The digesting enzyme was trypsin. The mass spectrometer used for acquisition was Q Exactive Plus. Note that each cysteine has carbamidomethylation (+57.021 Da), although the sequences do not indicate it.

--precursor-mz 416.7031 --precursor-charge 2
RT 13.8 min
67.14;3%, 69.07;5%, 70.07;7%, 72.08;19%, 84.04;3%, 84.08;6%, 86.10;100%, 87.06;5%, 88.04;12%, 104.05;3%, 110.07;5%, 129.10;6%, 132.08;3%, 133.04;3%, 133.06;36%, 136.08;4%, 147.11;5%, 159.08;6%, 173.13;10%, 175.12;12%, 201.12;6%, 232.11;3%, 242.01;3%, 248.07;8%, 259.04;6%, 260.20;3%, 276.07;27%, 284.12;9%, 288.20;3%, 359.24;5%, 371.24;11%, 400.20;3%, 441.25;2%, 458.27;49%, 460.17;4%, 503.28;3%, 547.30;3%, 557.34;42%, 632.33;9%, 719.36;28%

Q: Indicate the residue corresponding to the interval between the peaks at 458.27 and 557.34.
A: Gap 99.07: valine (V), residue mass 99.07.

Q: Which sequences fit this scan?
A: DCVSPVR (confidence 99%)

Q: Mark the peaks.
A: 458.27 y4, 557.34 y5, 276.07 b2, 72.08 V immonium, 175.12 y1, 88.04 a1, 371.24 y3, 248.07 a2, 70.07 P immonium, 133.04 C(cam) immonium, 441.25 y4-NH3

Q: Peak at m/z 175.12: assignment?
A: The m/z 175.12 peak is y1, meaning the last residue (R), charge 1+.

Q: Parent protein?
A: Serine protease K12H4.7 (NEZAVI_LOCUS5398, A0A9P0ECV1), residues 218 to 224.

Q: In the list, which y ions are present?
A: y1, y3, y4 and y5.